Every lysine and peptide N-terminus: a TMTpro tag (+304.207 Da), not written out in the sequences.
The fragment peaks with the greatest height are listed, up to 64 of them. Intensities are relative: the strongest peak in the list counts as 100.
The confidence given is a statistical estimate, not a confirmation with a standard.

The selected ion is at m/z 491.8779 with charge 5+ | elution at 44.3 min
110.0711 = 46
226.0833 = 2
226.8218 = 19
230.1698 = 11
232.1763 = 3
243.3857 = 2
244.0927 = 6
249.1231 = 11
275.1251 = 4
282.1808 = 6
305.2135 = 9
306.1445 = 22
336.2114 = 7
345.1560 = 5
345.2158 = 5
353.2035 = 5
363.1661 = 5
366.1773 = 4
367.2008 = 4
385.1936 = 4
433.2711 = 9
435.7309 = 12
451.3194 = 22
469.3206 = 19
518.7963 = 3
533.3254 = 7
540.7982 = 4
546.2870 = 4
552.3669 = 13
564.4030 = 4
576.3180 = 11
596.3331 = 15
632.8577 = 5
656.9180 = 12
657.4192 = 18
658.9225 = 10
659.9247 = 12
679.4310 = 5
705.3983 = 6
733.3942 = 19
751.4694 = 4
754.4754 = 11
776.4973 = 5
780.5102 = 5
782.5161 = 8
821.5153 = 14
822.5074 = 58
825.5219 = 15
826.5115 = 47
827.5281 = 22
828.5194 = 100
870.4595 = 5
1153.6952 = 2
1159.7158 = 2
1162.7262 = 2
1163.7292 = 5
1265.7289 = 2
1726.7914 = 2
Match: QYHHPLAIHLDHHTK
Estimated confidence: very high
Lower-ranked matches: none close
Modified residues: only the fixed ones
Formula: C100[13C]14H173N29[15N]4O27
Calculated monoisotopic mass: 2454.3530 Da
Mass error: +0.1 ppm
Residues whose order the peaks leave open: P5-L6, H9-H12
Annotation:
imm H 110.0711
internal-PLA 282.1808
whole tag 305.2135
y3-H2O++ 336.2114
y3++ 345.2158
internal-HLD 366.1773
b3++ 367.2008
b1+ 433.2711
b4++ 435.7309
y1+ 451.3194
y6-H2O++ 518.7963
b6++ 540.7982
y2+ 552.3669
b7++ 576.3180
b2+ 596.3331
b8++ 632.8577
a3+ 705.3983
b3+ 733.3942
b4+ 870.4595

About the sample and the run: Digestion was done with trypsin. What were the spectra measured on? Orbitrap Fusion Lumos.